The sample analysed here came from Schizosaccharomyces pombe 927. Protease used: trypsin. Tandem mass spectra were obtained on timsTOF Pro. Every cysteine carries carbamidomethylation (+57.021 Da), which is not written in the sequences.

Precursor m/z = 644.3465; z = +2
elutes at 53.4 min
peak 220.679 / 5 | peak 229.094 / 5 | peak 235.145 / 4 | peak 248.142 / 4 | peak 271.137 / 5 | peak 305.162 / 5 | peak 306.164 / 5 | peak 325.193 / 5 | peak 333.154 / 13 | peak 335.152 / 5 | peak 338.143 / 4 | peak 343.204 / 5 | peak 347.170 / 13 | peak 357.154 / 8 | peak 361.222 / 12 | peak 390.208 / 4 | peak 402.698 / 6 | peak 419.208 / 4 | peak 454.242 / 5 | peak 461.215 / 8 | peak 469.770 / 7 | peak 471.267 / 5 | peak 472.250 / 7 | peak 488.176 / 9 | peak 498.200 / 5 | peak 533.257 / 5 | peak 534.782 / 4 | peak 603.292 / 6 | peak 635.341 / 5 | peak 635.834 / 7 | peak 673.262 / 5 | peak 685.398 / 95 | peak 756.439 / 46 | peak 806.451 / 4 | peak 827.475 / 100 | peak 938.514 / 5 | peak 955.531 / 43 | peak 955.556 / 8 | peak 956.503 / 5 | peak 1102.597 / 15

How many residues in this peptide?
Peptide length = 12 residues.

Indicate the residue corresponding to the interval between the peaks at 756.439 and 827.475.
A residue mass of 71.037, that of alanine (A), matches the observed gap of 71.036.

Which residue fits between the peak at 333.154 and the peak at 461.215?
The gap equals 128.061 and corresponds to glutamine (Q), which has a residue mass of 128.059.

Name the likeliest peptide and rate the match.
NAFQAAPVQVSR (confidence 99%)

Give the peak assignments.
ion	m/z
a3	305.16
b3	333.15
y6^2+	343.20
internal AFQ	347.17
y3	361.22
b4	461.22
y4-18	471.27
y4-17	472.25
b6	603.29
parent-18^2+	635.34
parent-17^2+	635.83
y6	685.40
y7	756.44
y8	827.48
y9-17	938.51
y9	955.53
y10	1102.60

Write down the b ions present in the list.
b3, b4 and b6.